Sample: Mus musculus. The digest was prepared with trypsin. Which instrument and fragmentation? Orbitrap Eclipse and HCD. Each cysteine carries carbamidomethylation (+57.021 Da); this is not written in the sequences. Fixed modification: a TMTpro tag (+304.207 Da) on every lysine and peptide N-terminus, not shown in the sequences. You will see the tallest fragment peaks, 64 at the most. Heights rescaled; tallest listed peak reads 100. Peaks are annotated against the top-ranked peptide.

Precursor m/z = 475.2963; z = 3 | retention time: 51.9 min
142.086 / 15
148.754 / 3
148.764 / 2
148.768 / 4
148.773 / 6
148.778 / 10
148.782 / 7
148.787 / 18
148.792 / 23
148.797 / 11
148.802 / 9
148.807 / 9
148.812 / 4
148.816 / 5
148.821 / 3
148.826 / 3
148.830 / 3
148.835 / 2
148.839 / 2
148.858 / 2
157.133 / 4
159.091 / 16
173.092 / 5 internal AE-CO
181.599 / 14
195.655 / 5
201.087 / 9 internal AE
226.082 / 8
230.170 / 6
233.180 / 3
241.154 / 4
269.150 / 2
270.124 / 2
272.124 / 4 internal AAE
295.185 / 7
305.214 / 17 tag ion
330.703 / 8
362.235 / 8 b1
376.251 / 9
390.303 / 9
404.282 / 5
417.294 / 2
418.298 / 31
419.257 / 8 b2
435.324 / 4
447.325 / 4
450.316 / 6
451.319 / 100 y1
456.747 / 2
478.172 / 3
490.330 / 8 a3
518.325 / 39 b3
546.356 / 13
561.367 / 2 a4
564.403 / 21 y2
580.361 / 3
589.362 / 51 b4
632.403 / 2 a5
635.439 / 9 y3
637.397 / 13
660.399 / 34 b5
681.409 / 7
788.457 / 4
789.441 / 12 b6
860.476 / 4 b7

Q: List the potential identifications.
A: GGVAAEALK - very high, 99%

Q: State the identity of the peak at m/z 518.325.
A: m/z 518.325 is assigned as b3, that is, the first 3 residues (GGV), charge 1+.

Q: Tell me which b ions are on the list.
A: b1, b2, b3, b4, b5, b6 and b7.